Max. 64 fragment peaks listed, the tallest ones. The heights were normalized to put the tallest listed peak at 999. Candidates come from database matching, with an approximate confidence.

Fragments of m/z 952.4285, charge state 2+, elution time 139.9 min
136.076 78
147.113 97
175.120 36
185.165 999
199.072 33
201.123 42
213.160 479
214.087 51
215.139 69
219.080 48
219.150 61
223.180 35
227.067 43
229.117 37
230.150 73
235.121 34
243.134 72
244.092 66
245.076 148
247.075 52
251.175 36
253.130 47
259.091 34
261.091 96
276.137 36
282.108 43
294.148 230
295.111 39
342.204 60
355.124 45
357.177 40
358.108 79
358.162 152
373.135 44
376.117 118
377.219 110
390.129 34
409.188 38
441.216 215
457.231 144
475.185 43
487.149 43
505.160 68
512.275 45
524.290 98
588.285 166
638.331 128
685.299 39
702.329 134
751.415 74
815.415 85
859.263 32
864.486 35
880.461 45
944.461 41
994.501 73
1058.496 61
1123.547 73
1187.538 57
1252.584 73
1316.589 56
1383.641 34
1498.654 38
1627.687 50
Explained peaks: 147.113 y(1)+; 294.148 y(2)+; 441.216 y(3)+; 588.285 y(4)+; 702.329 y(5)+; 815.415 y(6)+; 944.461 y(7)+; 1058.496 y(8)+; 1187.538 y(9)+; 213.160 b(2)+; 342.204 b(3)+; 457.231 b(4)+; 230.150 y(2)-CH4SO+; 276.137 y(2)-H2O+; 377.219 y(3)-CH4SO+; 524.290 y(4)-CH4SO+; 638.331 y(5)-CH4SO+; 685.299 y(5)-NH3+; 751.415 y(6)-CH4SO+; 880.461 y(7)-CH4SO+; 994.501 y(8)-CH4SO+; 1123.547 y(9)-CH4SO+; 1252.584 y(10)-CH4SO+; 1498.654 y(12)-CH4SO+; 1627.687 y(13)-CH4SO+; 185.165 a(2)+; 215.139 int(IE-CO); 219.080 int(DM-CO); 227.067 int(ED-H2O); 243.134 int(IE); 244.092 int(EN); 245.076 int(ED); 247.075 int(DM); 259.091 int(EE); 261.091 int(ME); 295.111 int(FM[+15.9949]); 355.124 int(EEN-H2O); 357.177 int(NEL); 358.108 int(EDM-H2O); 358.162 int(IED); 373.135 int(EEN); 376.117 int(EDM); 409.188 int(NFF); 505.160 int(EDME)
Best match: VIEDMEENELNFFM[+15.9949]K, probability 0.99
Modifications: oxidation on M14 | Monoisotopic mass: 1902.8380 Da | Precursor mass error: +2.4 ppm | Bond coverage: 12 of 14 | Organism: Caenorhabditis elegans | Precursor neutral mass: 1902.842 Da

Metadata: The study's record names Caenorhabditis elegans and Homo sapiens. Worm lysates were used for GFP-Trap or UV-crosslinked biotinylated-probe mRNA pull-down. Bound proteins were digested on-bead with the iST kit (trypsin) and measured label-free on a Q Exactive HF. Peptides were generated by digestion with trypsin. Fragmentation by HCD; spectra measured on Q Exactive HF.